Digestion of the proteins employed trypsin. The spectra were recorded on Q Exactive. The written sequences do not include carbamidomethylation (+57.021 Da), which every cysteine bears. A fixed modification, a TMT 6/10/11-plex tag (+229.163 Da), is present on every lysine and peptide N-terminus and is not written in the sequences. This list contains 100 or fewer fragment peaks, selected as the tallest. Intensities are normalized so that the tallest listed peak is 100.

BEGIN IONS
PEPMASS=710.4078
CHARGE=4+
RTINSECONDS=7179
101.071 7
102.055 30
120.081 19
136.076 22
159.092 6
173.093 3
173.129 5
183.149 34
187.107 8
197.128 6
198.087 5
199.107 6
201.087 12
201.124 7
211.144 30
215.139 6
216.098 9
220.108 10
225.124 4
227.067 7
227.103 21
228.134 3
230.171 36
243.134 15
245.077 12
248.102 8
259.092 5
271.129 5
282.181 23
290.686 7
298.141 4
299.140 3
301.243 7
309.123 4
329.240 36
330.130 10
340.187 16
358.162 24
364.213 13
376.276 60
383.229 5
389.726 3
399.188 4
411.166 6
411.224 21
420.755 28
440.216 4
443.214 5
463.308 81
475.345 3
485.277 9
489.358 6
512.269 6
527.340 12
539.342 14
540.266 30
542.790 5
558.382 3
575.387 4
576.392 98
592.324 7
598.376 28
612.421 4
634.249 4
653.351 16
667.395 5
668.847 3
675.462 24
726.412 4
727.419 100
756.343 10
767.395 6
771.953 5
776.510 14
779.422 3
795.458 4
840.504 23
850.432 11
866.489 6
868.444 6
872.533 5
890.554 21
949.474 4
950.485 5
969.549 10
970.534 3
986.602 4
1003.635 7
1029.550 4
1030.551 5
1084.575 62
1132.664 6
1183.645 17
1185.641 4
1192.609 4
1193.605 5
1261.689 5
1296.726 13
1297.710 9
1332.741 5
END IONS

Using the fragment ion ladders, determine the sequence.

The 4+ precursor ion, m/z 710.4078, has neutral mass 2837.602 Da.

y ions in order from the C-terminus, measured from water plus a proton (19.018):
y1 376.276: +357.258 = K(+229.16)
y2 463.308: +87.032 = S
y3 576.392: +113.084 = L/I
y4 675.462: +99.070 = V
y5 776.510: +101.048 = T
y6 890.554: +114.044 = N
y7 1003.635: +113.081 = L/I
Spacing between the final y ion and MH+: 1834.97 = a gap that this step does not resolve

b series, N-terminal end first, starting from the mass of a proton (1.007):
b1 329.240: +328.233 = V with the terminal +229.16
b3 527.340: +198.100 = a gap that could be P + T
b4 598.376: +71.036 = A
b5 727.419: +129.043 = E
b6 840.504: +113.085 = L/I
b7 969.549: +129.045 = E
b8 1084.575: +115.026 = D
b9 1183.645: +99.070 = V
b10 1296.726: +113.081 = L/I

b 1296.726 plus y 1003.635 differs from the neutral mass plus two protons by 539.26 = a gap that this step does not resolve

Result: V{198.100}AELEDVL{539.26}LNTVLSK, incomplete where a mass is shown. Leu and Ile weigh the same, so both are written L.

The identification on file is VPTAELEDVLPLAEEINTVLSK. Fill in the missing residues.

PT accounts for the 198.100 gap (calc. 198.100).
PLAEE accounts for the 539.26 gap (calc. 539.259).
Its calculated mass is 2837.604 Da, and the precursor gives 2837.602.

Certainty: secure
Marked peaks: E immonium 102.055 | internal TA 173.093 | internal TV-CO 173.129 | internal LP-CO 183.149 | internal NT-H2O 198.087 | internal PT 199.107 | internal AE 201.087 | internal TV 201.124 | internal LP 211.144 | internal EL-CO 215.139 | internal NT 216.098 | internal EL-H2O 225.124 | internal ED-H2O 227.067 | internal IN 228.134 | cleaved tag 230.171 | internal EL 243.134 | internal ED 245.077 | internal EE 259.092 | internal PLA 282.181 | a1 301.243 | b1 329.240 | internal AEE 330.130 | internal LED 358.162 | y1 376.276 | internal PTAE 399.188 | internal PLAE 411.224 | internal AELE 443.214 | y2 463.308 | internal PTAEL 512.269 | b3 527.340 | internal PLAEE 540.266 | y3-H2O 558.382 | y3 576.392 | b4 598.376 | internal PLAEEI 653.351 | y4 675.462 | b5 727.419 | y12^2+ 771.953 | y5 776.510 | b6 840.504 | y6-H2O 872.533 | y6 890.554 | b7 969.549 | y7-NH3 986.602 | y7 1003.635 | b8 1084.575 | b9 1183.645 | b10 1296.726